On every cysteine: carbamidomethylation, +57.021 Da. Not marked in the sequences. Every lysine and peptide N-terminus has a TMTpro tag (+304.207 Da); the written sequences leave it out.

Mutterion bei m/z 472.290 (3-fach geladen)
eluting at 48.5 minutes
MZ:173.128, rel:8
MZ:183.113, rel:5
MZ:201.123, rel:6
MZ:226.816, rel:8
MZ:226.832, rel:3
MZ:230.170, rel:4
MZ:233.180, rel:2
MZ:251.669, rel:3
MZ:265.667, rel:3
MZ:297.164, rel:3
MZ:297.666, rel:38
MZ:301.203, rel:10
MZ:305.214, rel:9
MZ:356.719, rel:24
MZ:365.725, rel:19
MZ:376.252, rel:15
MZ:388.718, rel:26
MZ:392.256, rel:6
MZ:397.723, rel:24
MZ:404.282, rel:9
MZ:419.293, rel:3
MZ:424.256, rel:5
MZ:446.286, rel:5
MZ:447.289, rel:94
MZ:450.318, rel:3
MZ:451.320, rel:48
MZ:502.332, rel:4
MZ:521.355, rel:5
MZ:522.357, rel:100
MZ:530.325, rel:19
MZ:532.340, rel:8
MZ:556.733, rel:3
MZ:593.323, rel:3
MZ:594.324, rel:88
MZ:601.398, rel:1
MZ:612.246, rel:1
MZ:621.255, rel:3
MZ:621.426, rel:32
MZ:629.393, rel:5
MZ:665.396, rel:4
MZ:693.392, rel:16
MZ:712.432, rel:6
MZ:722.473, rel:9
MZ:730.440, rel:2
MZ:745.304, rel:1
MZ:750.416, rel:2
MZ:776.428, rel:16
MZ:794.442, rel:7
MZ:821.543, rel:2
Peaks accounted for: 173.128 -> internal VT-CO; 183.113 -> internal VT-H2O; 201.123 -> internal VT; 305.214 -> whole tag; 376.252 -> b(1); 419.293 -> a(2); 447.289 -> b(2); 451.320 -> y(1); 522.357 -> y(2); 530.325 -> b(3)-CH4SO; 594.324 -> b(3); 621.426 -> y(3); 629.393 -> b(4)-CH4SO; 665.396 -> a(4); 693.392 -> b(4); 722.473 -> y(4); 730.440 -> b(5)-CH4SO; 776.428 -> b(5)-H2O; 794.442 -> b(5); 821.543 -> y(5)
Peptide call: AAM[Oxidation]VTVAK (high)
Molecular formula: C50[13C]14H113N11[15N]4O17S
Calculated mass: 1413.8511 Da
Bonds covered: 7 of 7
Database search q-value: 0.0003
Observed mass: 1413.848 Da

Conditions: Protein digestion was performed with trypsin. Instrument = Orbitrap Fusion Lumos.